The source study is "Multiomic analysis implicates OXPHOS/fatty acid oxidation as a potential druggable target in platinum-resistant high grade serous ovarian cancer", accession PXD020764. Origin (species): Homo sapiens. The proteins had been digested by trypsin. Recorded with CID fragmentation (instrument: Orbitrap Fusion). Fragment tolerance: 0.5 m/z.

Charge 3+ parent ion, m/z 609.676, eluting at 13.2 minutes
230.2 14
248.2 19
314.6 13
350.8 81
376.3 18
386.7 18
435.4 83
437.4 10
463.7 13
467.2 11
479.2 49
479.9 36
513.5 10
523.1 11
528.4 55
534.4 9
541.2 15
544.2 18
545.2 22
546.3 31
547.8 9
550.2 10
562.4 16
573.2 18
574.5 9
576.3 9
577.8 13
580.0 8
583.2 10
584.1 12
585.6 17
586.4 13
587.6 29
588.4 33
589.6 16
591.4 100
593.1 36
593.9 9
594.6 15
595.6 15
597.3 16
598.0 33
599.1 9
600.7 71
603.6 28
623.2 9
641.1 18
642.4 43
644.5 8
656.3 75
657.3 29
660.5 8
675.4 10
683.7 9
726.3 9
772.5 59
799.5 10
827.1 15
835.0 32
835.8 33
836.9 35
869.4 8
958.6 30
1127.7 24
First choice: [+229.1629]-RAAGDGGSGPPEK[+42.0106]K[+229.1629], 99%
Molecular formula: C72[13C]8H133N21[15N]2O25
Monoisotopic mass: 1826.0052 Da
Share of listed intensity explained: 29%
Backbone bonds with an ion: 6 of 13
Source protein: E3 ubiquitin-protein ligase BRE1B (RNF40, O75150)
Observed mass: 1826.006 Da
Identified fragments:
- b5++, 350.8
- y1, 376.3
- y5++, 435.4
- b9++, 479.9
- b3 or b10++, 528.4
- y2, 546.3
- y3, 675.4
- b13++, 726.3
- y4, 772.5
- y5, 869.4
- b9, 958.6
- y9, 1127.7